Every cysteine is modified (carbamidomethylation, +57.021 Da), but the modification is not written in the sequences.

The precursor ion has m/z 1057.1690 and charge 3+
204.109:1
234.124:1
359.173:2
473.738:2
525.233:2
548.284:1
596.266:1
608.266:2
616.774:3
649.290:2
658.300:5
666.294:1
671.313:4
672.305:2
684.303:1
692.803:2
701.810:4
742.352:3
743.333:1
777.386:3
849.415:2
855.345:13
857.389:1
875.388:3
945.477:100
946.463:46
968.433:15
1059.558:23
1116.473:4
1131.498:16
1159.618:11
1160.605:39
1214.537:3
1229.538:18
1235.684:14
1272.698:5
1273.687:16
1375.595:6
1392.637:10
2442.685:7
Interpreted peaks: 234.12: a2, 359.17: b3, 473.74: y9²⁺, 525.23: int(PPSQD), 548.28: y5, 596.27: int(PPSQDA), 671.31: b6, 672.31: int(PATQ(deam)CL), 849.42: y8, 857.39: b8, 946.46: y9, 1059.56: y10, 1116.47: b11, 1160.61: y11, 1229.54: b12, 1273.69: y12, 1375.60: b13-NH3
Interpretation: NFPPSQDASGDLYTTSSQLTLPATQ(deam)CLAGK (confidence 0.75)
Observed mass: 3168.485 Da

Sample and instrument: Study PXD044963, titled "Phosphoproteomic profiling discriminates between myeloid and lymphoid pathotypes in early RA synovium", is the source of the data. Taxon: Homo sapiens. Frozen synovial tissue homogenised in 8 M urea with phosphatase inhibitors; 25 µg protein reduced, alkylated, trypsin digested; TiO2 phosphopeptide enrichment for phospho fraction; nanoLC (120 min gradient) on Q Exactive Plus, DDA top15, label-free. Sample conditions: material: synovial tissue biopsy; clinical group: rheumatoid arthritis, myeloid pathotype; treatment: none (treatment-naive); extract: total proteome. Cleaved with trypsin.